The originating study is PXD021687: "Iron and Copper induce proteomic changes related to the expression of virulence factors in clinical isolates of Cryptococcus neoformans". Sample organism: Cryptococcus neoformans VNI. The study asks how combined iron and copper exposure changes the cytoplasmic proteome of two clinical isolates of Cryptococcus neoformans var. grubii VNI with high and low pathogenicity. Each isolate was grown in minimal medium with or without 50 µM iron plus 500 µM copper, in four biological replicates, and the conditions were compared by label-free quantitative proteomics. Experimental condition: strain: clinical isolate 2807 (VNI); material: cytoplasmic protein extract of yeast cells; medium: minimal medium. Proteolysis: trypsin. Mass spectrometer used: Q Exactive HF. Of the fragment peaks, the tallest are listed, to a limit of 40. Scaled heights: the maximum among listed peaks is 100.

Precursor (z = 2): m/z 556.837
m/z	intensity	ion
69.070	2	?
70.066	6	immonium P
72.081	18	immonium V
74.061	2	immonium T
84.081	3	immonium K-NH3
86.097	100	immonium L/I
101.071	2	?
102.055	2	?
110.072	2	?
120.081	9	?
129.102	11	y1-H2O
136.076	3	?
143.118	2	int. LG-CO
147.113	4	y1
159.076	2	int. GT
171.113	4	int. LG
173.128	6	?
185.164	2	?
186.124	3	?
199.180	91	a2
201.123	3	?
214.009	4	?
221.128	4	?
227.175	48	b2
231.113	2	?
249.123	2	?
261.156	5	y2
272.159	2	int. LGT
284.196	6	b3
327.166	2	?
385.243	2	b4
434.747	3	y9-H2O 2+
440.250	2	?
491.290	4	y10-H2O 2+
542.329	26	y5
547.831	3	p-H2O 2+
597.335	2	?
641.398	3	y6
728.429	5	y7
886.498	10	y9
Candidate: ILGTSVPALNK
Match confidence: 99%
Mods: none; Calculated mass: 1111.6601 Da; Share of listed intensity explained: 87%; Cleavages seen: 7 of 10; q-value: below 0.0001; Protein: Phosphoribosylaminoimidazole carboxylase (ADE2, P0C017); Measured neutral mass: 1111.659 Da; Residues whose order the peaks leave open: P7-L9